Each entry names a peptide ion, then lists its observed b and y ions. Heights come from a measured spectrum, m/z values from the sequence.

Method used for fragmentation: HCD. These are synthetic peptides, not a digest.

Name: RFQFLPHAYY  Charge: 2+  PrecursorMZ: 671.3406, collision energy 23
ion 182.081: 12 y1
ion 345.145: 73 y2
ion 346.698: 6 b5++
ion 395.224: 15 b6++
ion 416.182: 38 y3
ion 432.235: 13 b3
ion 463.753: 425 b7++
ion 499.272: 948 b8++
ion 553.241: 22 y4
ion 579.304: 23 b4
ion 580.804: 1000 b9++
ion 650.293: 286 y5
ion 692.388: 358 b5
ion 763.377: 22 y6
ion 789.441: 30 b6
ion 926.500: 129 b7
ion 997.537: 88 b8

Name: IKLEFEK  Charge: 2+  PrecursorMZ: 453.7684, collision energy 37
ion 147.113: 579 y1
ion 242.186: 154 b2
ion 276.155: 386 y2
ion 355.270: 71 b3
ion 397.226: 150 y6++
ion 423.224: 842 y3
ion 484.313: 9 b4
ion 552.266: 442 y4
ion 665.350: 1000 y5
ion 793.445: 413 y6

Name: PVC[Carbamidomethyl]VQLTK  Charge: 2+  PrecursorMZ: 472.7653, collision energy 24
ion 147.113: 121 y1
ion 197.128: 486 b2
ion 248.160: 106 y2
ion 357.159: 145 b3
ion 361.245: 53 y3
ion 374.705: 22 y6++
ion 424.239: 49 y7++
ion 456.228: 41 b4
ion 489.303: 71 y4
ion 584.286: 69 b5
ion 588.372: 136 y5
ion 697.370: 66 b6
ion 748.402: 1000 y6
ion 798.418: 34 b7
ion 847.471: 266 y7

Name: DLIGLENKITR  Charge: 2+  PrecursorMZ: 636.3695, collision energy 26
ion 175.119: 60 y1
ion 229.118: 989 b2
ion 276.167: 60 y2
ion 342.202: 292 b3
ion 389.251: 67 y3
ion 399.224: 167 b4
ion 437.261: 52 y7++
ion 512.308: 54 b5
ion 517.346: 36 y4
ion 522.314: 1000 y9++
ion 578.856: 247 y10++
ion 631.389: 169 y5
ion 760.431: 317 y6
ion 873.515: 137 y7
ion 883.488: 18 b8
ion 996.572: 45 b9
ion 1043.621: 259 y9
ion 1097.620: 32 b10

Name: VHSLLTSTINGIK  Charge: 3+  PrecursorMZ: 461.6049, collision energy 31
ion 147.113: 312 y1
ion 237.135: 761 b2
ion 260.197: 82 y2
ion 272.676: 22 y5++
ion 275.671: 13 b5++
ion 317.218: 276 y3
ion 323.200: 40 y6++
ion 324.167: 466 b3
ion 326.195: 149 b6++
ion 366.716: 26 y7++
ion 417.240: 48 y8++
ion 420.235: 152 b8++
ion 431.261: 998 y4
ion 437.251: 830 b4
ion 544.345: 1000 y5
ion 550.335: 847 b5
ion 562.309: 10 b11++
ion 645.393: 827 y6
ion 651.382: 165 b6
ion 732.425: 957 y7
ion 738.414: 24 b7
ion 833.473: 206 y8
ion 839.462: 14 b8

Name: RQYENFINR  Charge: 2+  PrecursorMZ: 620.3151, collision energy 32
ion 175.119: 992 y1
ion 285.167: 93 b2
ion 289.162: 147 y2
ion 419.696: 95 b6++
ion 448.230: 65 b3
ion 533.259: 84 b8++
ion 549.314: 132 y4
ion 577.273: 393 b4
ion 663.357: 483 y5
ion 691.316: 632 b5
ion 792.400: 210 y6
ion 838.384: 1000 b6
ion 951.468: 507 b7
ion 955.463: 603 y7
ion 1065.511: 646 b8
ion 1083.522: 963 y8

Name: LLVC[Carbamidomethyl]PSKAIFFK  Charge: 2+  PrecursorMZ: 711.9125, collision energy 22
ion 147.113: 151 y1
ion 227.175: 612 b2
ion 294.181: 211 y2
ion 326.244: 306 b3
ion 441.250: 203 y3
ion 486.274: 214 b4
ion 549.294: 572 y9++
ion 554.334: 31 y4
ion 565.326: 40 b10++
ion 598.828: 1000 y10++
ion 625.371: 70 y5
ion 638.860: 22 b11++
ion 655.370: 293 y11++
ion 753.466: 23 y6
ion 840.498: 30 y7
ion 869.491: 43 b8
ion 937.551: 805 y8
ion 982.575: 128 b9
ion 1097.581: 417 y9
ion 1129.644: 195 b10
ion 1196.650: 256 y10
ion 1276.712: 119 b11

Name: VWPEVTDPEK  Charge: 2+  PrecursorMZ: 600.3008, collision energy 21
ion 147.113: 8 y1
ion 286.155: 534 b2
ion 373.208: 52 y3
ion 383.208: 4 b3
ion 457.727: 1000 y8++
ion 488.235: 6 y4
ion 512.250: 5 b4
ion 550.767: 66 y9++
ion 589.283: 14 y5
ion 611.319: 5 b5
ion 688.351: 19 y6
ion 817.394: 19 y7
ion 914.447: 989 y8

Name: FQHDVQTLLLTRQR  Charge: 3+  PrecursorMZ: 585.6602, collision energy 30
ion 175.119: 28 y1
ion 276.134: 116 b2
ion 303.178: 8 y2
ion 413.193: 57 b3
ion 500.817: 27 y8++
ion 528.220: 24 b4
ion 560.326: 8 y4
ion 564.846: 80 y9++
ion 614.380: 282 y10++
ion 671.894: 485 y11++
ion 673.410: 25 y5
ion 740.423: 1000 y12++
ion 804.452: 21 y13++

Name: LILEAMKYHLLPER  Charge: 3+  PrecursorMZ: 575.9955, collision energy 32
ion 175.119: 113 y1
ion 227.175: 387 b2
ion 304.162: 7 y2
ion 340.259: 27 b3
ion 382.724: 44 y6++
ion 401.214: 343 y3
ion 464.256: 39 y7++
ion 469.302: 8 b4
ion 514.298: 241 y4
ion 528.303: 119 y8++
ion 540.339: 5 b5
ion 550.302: 17 b9++
ion 593.824: 127 y9++
ion 606.844: 6 b10++
ion 627.382: 223 y5
ion 629.342: 380 y10++
ion 693.864: 362 y11++
ion 750.406: 1000 y12++
ion 764.441: 300 y6
ion 806.948: 98 y13++
ion 927.505: 315 y7
ion 962.538: 7 b8
ion 1055.600: 92 y8
ion 1099.597: 68 b9
ion 1186.640: 31 y9
ion 1257.677: 40 y10
ion 1386.720: 9 y11